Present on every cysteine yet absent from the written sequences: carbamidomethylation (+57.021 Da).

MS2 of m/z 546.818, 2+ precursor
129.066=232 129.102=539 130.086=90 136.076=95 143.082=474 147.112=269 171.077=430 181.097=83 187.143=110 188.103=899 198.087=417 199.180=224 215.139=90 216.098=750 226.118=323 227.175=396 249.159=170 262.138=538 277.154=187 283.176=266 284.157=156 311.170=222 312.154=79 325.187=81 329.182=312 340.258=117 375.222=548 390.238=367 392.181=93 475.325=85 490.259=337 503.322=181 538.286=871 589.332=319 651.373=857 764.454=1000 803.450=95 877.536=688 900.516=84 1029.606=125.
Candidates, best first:
1. NTLIIYLDK - 99%
Chemical formula: C51H85N11O15; Bonds covered: 7 of 8; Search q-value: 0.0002; Measured neutral mass: 1091.621 Da; Order taken from the database: N1-T2
Peak annotations: 764.454 y6; 188.103 a2; 538.286 y4; 651.373 y5; 216.098 b2; 877.536 y7; 375.222 y3; 129.102 y1-H2O; 262.138 y2; 198.087 b2-H2O; 227.175 internal LI; 390.238 internal IIY; 329.182 b3; 147.112 y1; 199.180 internal LI-CO; 311.170 b3-H2O; 277.154 internal IY; 503.322 internal LIIY; 249.159 internal IY-CO; 340.258 internal LII; 187.143 internal TL-CO; 136.076 Imm-Y; 392.181 internal YLD; 215.139 internal TL; 130.086 y1-NH3; 312.154 b3-NH3

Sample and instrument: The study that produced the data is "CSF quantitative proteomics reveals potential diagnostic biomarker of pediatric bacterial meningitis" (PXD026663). The sample is from Homo sapiens. Cleaved with trypsin. The experiment used Q Exactive as its mass spectrometer. Fragment peaks have been charge-reduced to 1+ wherever their charge could be determined.